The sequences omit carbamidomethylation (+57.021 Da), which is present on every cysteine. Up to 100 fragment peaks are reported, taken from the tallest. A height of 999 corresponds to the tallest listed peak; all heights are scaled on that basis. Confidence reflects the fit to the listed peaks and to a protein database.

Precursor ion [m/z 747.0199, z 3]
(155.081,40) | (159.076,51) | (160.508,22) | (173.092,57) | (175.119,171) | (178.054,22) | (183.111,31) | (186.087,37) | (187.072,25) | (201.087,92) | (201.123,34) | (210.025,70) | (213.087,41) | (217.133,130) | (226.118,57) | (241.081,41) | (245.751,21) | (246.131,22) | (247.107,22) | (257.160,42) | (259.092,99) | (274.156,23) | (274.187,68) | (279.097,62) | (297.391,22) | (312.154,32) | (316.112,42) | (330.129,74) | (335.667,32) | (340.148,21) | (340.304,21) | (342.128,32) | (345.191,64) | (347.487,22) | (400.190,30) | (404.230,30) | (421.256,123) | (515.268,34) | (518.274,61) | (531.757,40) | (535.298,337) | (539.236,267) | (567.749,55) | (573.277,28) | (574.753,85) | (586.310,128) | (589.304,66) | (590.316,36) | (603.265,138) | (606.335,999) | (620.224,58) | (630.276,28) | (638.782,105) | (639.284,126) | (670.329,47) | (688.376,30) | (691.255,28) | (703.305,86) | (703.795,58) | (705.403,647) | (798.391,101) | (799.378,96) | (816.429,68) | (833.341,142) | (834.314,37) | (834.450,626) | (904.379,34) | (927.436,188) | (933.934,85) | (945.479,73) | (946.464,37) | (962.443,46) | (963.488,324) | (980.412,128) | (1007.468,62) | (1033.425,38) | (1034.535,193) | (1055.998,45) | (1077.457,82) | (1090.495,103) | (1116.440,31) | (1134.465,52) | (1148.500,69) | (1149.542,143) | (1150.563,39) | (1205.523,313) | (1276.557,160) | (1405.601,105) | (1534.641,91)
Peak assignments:
int. GP 155.081
int. DA-CO 159.076
int. AE-CO 173.092
y(1) 175.119
int. AN 186.087
int. DA 187.072
int. AE 201.087
int. PD 213.087
b(3) 226.118
int. EE-H2O 241.081
y(2)-NH3 257.160
int. EE 259.092
y(2) 274.187
int. YD 279.097
int. DAE 316.112
int. AEE 330.129
int. PDE 342.128
y(3)-NH3 404.230
y(3) 421.256
y(4)-NH3 518.274
y(4) 535.298
b(6) 586.310
y(5)-NH3 589.304
b(11)++ 603.265
y(5) 606.335
int. PDEYD 620.224
b(12)-NH3++ 630.276
b(12)++ 638.782
b(12)++ isotope 639.284
int. PFGRPD 670.329
y(6)-NH3 688.376
int. PDEYDA 691.255
b(13)++ 703.305
y(6) 705.403
b(8) 798.391
y(7)-H2O 816.429
y(7) 834.450
b(9) 927.436
y(16)++ 933.934
y(8)-H2O 945.479
y(8)-NH3 946.464
y(8) 963.488
y(17)++ 1007.468
y(9) 1034.535
y(18)++ 1055.998
b(10) 1090.495
b(11) 1205.523
b(12) 1276.557
b(13) 1405.601
b(14) 1534.641
Putative peptide: AGPFGRPDEYDAEEVANFVR (prob. 99%)
Modifications: none
Chemical formula: C99H143N27O33
Error: +1.7 ppm
Explained intensity: 75%
Bond coverage: 16 of 19
Measured neutral mass: 2238.038 Da

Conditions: The study covers Leishmania tarentolae and Trypanosoma cruzi cruzi. Enzyme: trypsin. MS instrument: Q Exactive.